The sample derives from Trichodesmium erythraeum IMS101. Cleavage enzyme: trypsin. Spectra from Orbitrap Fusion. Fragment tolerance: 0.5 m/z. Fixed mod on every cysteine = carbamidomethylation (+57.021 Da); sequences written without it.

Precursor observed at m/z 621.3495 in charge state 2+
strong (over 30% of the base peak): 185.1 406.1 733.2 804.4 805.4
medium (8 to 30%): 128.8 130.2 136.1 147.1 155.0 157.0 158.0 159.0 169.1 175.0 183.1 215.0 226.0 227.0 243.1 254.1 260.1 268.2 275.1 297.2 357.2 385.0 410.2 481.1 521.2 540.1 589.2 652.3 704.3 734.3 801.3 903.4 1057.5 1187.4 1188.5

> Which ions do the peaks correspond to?
y1 +K (147.1), y3 +GA (275.1), y4 +M (406.1), y5 +D (521.2), y7 +IV (733.2), y8 +A (804.4), y9 +V (903.4), y11 +GP (1057.5), b2 +LA (185.1), a2 (157.0), a5 (410.2), y7 isotope (734.3), y8 isotope (805.4)

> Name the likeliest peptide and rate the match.
* LAGPVAIVDMGAK - 0.99

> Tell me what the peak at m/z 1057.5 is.
m/z 1057.5 corresponds to y11, i.e. the last 11 residues (GPVAIVDMGAK), charge 1+.

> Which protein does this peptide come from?
Zinc metalloprotease (Tery_3268, Q10ZE4), residues 263 to 275.